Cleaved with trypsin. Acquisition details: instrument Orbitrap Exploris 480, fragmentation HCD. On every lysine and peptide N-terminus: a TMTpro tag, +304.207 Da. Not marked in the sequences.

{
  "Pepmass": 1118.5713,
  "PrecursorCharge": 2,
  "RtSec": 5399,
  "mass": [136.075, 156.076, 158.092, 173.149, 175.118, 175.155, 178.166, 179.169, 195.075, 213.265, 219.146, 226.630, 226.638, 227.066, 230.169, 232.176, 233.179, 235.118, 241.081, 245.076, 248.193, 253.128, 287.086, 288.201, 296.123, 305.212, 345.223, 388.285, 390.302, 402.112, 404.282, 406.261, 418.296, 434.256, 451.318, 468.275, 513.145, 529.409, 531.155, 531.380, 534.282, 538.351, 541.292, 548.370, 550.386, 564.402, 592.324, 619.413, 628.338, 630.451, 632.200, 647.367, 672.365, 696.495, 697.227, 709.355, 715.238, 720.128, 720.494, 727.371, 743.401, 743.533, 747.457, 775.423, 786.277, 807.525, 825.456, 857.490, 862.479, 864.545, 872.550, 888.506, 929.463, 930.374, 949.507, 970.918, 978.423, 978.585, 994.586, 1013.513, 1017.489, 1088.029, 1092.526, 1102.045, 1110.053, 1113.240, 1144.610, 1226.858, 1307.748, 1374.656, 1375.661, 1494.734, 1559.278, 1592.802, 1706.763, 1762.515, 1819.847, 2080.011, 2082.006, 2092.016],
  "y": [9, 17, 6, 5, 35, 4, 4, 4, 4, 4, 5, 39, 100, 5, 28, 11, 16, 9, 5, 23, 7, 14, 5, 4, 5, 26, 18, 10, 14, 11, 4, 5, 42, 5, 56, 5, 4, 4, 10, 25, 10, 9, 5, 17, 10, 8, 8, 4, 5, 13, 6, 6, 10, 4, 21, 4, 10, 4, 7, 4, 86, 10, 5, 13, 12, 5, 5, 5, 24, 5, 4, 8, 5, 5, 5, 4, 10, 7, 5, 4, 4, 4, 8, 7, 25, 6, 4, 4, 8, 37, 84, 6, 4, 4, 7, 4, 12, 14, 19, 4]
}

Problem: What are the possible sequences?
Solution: LLSEDPANYADAPTEGIR, probability 0.99

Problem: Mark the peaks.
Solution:
ion	m/z
Imm-Y	136.075
y1-NH3	158.092
y1	175.118
y2	288.201
tag ion	305.212
y3	345.223
a1	390.302
b1	418.296
b2	531.380
y6	672.365
y7	743.401
b4	747.457
b5	862.479
y9	929.463
y10	1092.526
parent-NH3 2+	1110.053
b8	1144.610
y13	1374.656

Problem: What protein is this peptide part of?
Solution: 5-oxoprolinase (Oplah, Q8K010), residues 35 to 52.

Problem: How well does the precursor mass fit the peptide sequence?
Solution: Expected m/z 1118.5745; deviation -2.8 ppm.

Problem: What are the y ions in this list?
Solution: y1, y2, y3, y6, y7, y9, y10 and y13.

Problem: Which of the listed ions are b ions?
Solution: b1, b2, b4, b5 and b8.